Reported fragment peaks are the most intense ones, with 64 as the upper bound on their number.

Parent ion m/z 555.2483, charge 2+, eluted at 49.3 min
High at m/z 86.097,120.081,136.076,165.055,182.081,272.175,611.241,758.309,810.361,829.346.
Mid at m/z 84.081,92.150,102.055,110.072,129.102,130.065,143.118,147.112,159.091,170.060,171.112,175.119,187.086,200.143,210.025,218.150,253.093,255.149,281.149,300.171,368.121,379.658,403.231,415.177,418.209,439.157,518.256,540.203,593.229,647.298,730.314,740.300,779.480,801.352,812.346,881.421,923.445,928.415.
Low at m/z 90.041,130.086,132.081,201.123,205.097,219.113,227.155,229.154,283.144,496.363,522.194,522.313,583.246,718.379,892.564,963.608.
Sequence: DHGETAFAVY
How sure: very strong
Modified residues: none; Monoisotopic mass: 1108.4825 Da; Matched intensity: 55%; Protein: Tenascin (TNC, P24821); Taxon: Homo sapiens; Measured neutral mass: 1108.482 Da; Termini: one end was not made by the enzyme
Marked peaks: 829.346 -> b8; 182.081 -> y1; 758.309 -> b7; 136.076 -> imm. Y; 120.081 -> imm. F; 611.241 -> b6; 281.149 -> y2; 928.415 -> b9; 593.229 -> b6-H2O; 253.093 -> b2; 801.352 -> a8; 439.157 -> b4; 143.118 -> int AV-CO; 379.658 -> b7²⁺; 730.314 -> a7; 415.177 -> b8²⁺; 171.112 -> int AV; 740.300 -> b7-H2O; 540.203 -> b5; 102.055 -> imm. E; 110.072 -> imm. H; 583.246 -> a6; 219.113 -> int AF; 522.194 -> b5-H2O

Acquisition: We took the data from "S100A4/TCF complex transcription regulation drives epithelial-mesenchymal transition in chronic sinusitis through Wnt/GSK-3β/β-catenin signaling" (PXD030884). The specimen is from Homo sapiens. Label-free proteomic comparison of nasal mucosal tissue from patients with chronic rhinosinusitis and matched non-CRS control subjects, to find differentially expressed proteins linked to epithelial-mesenchymal transition. Only one CRS patient run is present in this deposit. The protease here was trypsin. Instrument and fragmentation method: Q Exactive HF, HCD.